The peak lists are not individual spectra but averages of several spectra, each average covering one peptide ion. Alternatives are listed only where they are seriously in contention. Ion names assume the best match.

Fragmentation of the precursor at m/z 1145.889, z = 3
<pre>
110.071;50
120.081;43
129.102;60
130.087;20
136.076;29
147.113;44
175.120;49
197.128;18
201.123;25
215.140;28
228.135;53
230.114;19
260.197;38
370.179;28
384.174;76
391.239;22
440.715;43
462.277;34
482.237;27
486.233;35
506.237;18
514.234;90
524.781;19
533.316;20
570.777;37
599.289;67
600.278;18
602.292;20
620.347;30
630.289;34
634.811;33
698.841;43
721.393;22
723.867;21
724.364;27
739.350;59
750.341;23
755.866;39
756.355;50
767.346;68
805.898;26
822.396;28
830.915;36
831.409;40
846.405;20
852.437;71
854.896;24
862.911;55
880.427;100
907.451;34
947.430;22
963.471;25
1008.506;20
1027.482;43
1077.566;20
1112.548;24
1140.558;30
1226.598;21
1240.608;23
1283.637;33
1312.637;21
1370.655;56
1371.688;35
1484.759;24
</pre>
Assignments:
147.113 y1
260.197 y2
391.239 y3
462.277 y4
533.316 y5
620.347 y6
721.393 y7
907.451 y9
1008.506 y10
1226.598 y12
1283.637 y13
1370.655 y14
963.471 y19(2+)
486.233 b4
630.289 b6
767.346 b7
384.174 b7(2+)
880.427 b8
440.715 b8(2+)
1027.482 b9
514.234 b9(2+)
1140.558 b10
570.777 b10(2+)
599.289 b11(2+)
634.811 b12(2+)
698.841 b13(2+)
755.866 b14(2+)
862.911 b16(2+)
129.102 y1-H2O
130.087 y1-NH3
602.292 a6
739.350 a7
852.437 a8
1112.548 a10
201.123 int(LS)
230.114 int(SAA)
110.071 imm. H
120.081 imm. F
756.355 b14(2+)+i
ID: REAEGSHIM(+15.99)LGAQNVDLN(+0.98)LSGAFTGETSAAMLK
Chance of being right: 0.80
Close rivals: REAEGSHIM(+15.99)LGAQN(+0.98)VDLNLSGAFTGETSAAMLK 0.20
Protein's organism: Escherichia coli

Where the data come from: Biological source: Escherichia coli. These are HCD spectra.